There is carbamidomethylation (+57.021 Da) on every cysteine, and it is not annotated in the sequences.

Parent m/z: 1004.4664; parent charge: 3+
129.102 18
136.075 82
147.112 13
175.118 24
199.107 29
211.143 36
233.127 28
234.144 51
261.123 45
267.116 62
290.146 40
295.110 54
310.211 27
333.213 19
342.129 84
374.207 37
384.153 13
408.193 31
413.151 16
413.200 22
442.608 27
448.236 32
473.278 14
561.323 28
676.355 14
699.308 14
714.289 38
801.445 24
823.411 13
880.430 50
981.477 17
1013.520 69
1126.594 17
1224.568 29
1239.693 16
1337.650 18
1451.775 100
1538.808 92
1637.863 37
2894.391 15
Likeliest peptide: MYLAGYYPTSSPEDVLENTGFDLDVSK, secure, 99%
Modifications: none | Chemical formula: C135H199N29O47S | Error: -0.7 ppm | Matched intensity: 46% | Cleavages seen: 14 of 26 | Observed mass: 3010.377 Da | Residues the ladder does not order: M1-Y2, A4-Y6, Y7-V15, E17-N18
Annotation: 147.11 (y_1), 234.14 (y_2), 333.21 (y_3), 448.24 (y_4), 561.32 (y_5), 676.36 (y_6), 823.41 (y_7), 880.43 (y_8), 981.48 (y_9), 1224.57 (y_11), 1337.65 (y_12), 295.11 (b_2), 408.19 (b_3), 699.31 (b_6), 129.10 (y_1-H2O), 267.12 (a_2), 342.13 (int PED), 384.15 (int GYY), 136.08 (imm(Y))

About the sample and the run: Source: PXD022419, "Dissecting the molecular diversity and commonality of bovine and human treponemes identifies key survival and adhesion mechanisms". The sample: material: cell pellet. The proteins were cleaved with trypsin. Instrument used: Q Exactive.